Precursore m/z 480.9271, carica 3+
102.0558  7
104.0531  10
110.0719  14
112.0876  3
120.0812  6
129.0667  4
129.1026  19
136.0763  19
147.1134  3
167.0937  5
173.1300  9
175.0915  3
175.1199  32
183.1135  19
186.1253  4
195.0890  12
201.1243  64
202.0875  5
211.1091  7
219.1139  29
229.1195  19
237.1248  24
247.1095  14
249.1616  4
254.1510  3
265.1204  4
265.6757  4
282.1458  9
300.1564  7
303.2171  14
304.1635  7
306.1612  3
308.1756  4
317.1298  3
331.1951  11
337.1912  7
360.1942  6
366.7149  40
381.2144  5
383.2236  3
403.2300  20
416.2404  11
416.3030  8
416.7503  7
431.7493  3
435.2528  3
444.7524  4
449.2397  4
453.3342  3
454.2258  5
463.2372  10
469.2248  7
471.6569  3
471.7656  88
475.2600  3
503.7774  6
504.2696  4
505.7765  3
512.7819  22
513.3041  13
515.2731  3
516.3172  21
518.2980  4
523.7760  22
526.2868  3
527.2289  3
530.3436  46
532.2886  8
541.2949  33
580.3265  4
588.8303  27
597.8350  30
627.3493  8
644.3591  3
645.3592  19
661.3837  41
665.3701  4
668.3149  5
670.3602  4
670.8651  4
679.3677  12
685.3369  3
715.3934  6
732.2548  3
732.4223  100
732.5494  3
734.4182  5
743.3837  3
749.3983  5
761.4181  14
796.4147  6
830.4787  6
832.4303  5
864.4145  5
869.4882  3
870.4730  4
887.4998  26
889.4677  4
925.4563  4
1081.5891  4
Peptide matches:
1. T(-18.01)YIGHGGKEIVER (highly likely, 85%)
Precursor error: +5.1 ppm
Explained intensity: 36%
Bonds covered: 12 of 12
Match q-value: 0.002
Stretches of unproven order: none
Fragment ions: y1 (175.12), y2 (304.16), y3 (403.23), y4 (516.32), y5 (645.36), y7 (830.48), y8 (887.50), y9(2+) (512.78), y10 (1081.59), y10(2+) (541.29), y11(2+) (597.84), y12(2+) (679.37), b2 (247.11), b3 (360.19), b7 (668.31), b8 (796.41), b9 (925.46), b9(2+) (463.24), y5-18 (627.35), y8-18 (869.49), y8-17 (870.47), y8-18(2+) (435.25), y9-18(2+) (503.78), y9-17(2+) (504.27), y10-18(2+) (532.29), y11-18(2+) (588.83), y12-18(2+) (670.36), b9-18(2+) (454.23), a2 (219.11), internal IGH (308.18), immonium E (102.06), immonium H (110.07), immonium R-17 (112.09), immonium Y (136.08), y12-18(2+) M+1 (670.87)

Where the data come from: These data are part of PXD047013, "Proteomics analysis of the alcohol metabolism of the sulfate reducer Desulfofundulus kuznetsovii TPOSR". Biological source: Desulfofundulus sp. TPOSR. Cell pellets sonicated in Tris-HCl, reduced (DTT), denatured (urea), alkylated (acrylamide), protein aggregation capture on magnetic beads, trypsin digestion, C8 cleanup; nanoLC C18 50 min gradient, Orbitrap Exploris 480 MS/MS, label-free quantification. Sample details: strain: TPOSR (DSM 110707); genome: GCF_011393055.1; material: cells; treatment: lactate (20 mM) as electron donor; time: mid-exponential phase. Digest: trypsin. Fragmentation by HCD; spectra measured on Orbitrap Exploris 480.